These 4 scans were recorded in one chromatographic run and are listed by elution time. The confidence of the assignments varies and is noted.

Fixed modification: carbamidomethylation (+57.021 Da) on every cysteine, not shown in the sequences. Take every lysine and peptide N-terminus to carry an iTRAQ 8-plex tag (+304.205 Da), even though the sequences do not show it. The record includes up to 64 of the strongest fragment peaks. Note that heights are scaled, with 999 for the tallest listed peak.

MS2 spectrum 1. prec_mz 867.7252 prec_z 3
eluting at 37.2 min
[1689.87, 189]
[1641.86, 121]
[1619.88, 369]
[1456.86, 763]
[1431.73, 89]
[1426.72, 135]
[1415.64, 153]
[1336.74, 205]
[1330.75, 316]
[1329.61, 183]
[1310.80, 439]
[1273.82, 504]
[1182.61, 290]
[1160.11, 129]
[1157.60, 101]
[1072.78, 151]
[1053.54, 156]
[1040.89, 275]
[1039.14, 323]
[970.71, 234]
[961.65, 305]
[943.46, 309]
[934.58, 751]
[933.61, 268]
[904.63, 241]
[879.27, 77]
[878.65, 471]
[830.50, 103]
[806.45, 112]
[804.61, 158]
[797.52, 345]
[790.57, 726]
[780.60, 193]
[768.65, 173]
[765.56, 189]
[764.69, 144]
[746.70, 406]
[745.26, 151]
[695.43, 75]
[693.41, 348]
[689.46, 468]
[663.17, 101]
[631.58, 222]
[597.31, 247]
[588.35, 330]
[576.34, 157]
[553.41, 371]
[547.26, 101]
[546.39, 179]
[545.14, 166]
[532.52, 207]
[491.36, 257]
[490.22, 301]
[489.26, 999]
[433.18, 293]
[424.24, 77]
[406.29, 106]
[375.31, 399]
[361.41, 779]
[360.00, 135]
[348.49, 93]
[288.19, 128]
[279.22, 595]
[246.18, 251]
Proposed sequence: ADCNISSEENTDGNTTVQGER
Confidence: confident
Chemical formula: C94[13C]7H165N32[15N]O45S; Mass error: -1.0 ppm; Observed mass: 2600.154 Da
Annotated peaks: 348.49 a1, 361.41 y3, 489.26 y4, 490.22 y4 iso1, 588.35 y5, 689.46 y6, 765.56 b4, 790.57 y7, 878.65 b5, 904.63 y8, 961.65 y9, 1310.80 b9

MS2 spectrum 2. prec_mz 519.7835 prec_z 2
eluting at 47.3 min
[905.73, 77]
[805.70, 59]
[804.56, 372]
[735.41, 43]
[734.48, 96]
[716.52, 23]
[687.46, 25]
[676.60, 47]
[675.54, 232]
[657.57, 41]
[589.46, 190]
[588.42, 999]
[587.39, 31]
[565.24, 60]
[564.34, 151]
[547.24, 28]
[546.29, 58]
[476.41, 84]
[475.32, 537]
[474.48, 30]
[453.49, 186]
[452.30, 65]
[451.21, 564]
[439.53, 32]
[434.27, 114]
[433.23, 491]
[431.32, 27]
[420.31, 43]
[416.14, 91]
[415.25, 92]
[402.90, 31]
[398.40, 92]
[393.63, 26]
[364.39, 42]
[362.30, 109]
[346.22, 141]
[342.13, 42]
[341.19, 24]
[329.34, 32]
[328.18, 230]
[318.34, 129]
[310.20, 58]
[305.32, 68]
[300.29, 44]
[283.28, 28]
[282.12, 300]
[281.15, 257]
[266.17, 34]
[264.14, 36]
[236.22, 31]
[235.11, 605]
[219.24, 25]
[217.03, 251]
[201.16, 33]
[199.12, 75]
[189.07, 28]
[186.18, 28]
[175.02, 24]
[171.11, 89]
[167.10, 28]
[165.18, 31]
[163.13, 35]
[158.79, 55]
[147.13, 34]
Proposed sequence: GLISETD
Confidence: probable
Chemical formula: C37[13C]7H75N10[15N]O17; Mass error: -2.2 ppm; Observed mass: 1037.552 Da
Annotated peaks: 235.11 y2, 346.22 y3-H2O, 362.30 b1, 451.21 y4, 452.30 y4 iso1, 475.32 b2, 476.41 b2 iso1, 546.29 y5-H2O, 547.24 y5-H2O iso1, 564.34 y5, 565.24 y5 iso1, 588.42 b3, 589.46 b3 iso1, 657.57 b4-H2O, 675.54 b4, 676.60 b4 iso1, 804.56 b5, 805.70 b5 iso1, 905.73 b6

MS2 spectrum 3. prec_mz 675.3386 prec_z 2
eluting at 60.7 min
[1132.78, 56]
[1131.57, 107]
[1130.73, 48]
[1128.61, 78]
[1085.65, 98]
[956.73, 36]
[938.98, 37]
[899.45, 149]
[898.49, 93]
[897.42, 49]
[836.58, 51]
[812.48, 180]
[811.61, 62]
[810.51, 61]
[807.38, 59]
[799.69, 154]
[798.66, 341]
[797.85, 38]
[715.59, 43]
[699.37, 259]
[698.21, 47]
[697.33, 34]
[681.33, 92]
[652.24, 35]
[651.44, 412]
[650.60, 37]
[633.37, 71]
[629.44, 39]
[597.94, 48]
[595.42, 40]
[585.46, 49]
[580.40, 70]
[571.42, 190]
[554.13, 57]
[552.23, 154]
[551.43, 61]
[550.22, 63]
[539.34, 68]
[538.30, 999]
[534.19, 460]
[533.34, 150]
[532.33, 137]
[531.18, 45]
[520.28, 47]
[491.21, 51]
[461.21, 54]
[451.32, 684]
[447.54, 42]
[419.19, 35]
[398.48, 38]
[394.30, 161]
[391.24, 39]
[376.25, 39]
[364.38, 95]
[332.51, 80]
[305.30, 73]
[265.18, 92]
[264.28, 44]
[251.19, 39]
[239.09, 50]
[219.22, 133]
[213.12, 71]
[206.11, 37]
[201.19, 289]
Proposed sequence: no confident match
Observed mass: 1348.663 Da

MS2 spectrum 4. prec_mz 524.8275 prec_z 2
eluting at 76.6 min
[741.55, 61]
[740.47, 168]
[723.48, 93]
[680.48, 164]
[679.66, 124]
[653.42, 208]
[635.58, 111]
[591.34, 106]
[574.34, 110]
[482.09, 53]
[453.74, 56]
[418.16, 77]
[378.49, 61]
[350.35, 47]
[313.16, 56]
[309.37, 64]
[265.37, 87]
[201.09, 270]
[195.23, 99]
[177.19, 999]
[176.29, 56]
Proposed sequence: no reliable match
Observed mass: 1047.640 Da

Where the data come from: Species sampled: Rattus rattus. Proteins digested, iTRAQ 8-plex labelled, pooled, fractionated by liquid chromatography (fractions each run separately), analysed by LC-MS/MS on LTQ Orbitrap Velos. Recorded for this sample: material: INS-1E insulinoma cells; strain: INS-1E. The peptides result from digestion with trypsin. The instrument in this experiment was LTQ Orbitrap Velos; ions were fragmented by CID. The fragment scans are low resolution (about ±0.5 m/z).